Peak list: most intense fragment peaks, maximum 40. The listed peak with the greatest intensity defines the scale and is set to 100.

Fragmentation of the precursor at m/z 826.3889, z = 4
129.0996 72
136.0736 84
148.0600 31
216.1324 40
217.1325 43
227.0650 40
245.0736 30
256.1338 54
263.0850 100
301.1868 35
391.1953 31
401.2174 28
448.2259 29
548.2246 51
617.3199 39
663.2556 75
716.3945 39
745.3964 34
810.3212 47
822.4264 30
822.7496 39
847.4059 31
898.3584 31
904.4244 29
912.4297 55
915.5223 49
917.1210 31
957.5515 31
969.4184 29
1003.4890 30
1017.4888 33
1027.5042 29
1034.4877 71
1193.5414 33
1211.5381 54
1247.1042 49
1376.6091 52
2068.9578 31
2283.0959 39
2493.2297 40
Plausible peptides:
1) SKPFPWGDGNHTLFHNPHVNPLPTGYEDE | low, 60%
2) something unlisted | low, 40%
Peak labels: immonium Y 136.0736, y(1) 148.0600, b(2) 216.1324, y(2)-H2O 245.0736, y(2) 263.0850, internal-NPHV 448.2259, internal-PTGYED 663.2556, y(7) 810.3212, b(22)^2 1247.1042, b(20) 2283.0959, b(22) 2493.2297

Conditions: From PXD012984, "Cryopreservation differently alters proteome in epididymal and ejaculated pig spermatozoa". The sample is from Sus scrofa domesticus. Recorded for this sample: material: spermatozoa. The peptides come from proteins digested with trypsin. MS used: TripleTOF 5600.